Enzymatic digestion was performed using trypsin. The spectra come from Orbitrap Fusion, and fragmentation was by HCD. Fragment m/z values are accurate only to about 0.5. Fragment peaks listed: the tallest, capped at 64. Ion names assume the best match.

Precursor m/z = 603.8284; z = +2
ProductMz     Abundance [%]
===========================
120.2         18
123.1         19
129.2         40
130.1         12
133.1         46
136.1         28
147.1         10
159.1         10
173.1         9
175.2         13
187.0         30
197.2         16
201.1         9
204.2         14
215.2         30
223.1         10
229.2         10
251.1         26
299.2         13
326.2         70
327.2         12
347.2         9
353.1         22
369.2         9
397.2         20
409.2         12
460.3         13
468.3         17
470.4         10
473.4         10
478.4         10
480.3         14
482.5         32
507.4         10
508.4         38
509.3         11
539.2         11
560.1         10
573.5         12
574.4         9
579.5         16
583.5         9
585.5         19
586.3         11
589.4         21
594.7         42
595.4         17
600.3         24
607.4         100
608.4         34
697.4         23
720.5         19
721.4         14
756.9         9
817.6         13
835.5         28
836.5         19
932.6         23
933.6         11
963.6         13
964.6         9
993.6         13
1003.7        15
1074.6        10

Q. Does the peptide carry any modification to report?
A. The answer is no.

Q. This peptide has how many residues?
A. Residues: 12.

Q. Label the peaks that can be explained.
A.
m/z 133.1: y1 +N
m/z 204.2: y2 +A
m/z 600.3: y6
m/z 409.2: b4
m/z 508.4: b5 +V
m/z 607.4: b6 +V
m/z 817.6: b8 +PL
m/z 932.6: b9 +D
m/z 1003.7: b10 +A
m/z 1074.6: b11 +A
m/z 589.4: b6-18
m/z 480.3: a5
m/z 579.5: a6
m/z 594.7: parent-18(2+)
m/z 509.3: b5+i
m/z 608.4: b6+i
m/z 933.6: b9+i

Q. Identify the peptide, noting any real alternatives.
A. HTGLVVPLDAAN, 99%

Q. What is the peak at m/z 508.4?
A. The annotation at m/z 508.4 is b5, which stands for the first 5 residues (HTGLV), charge 1+.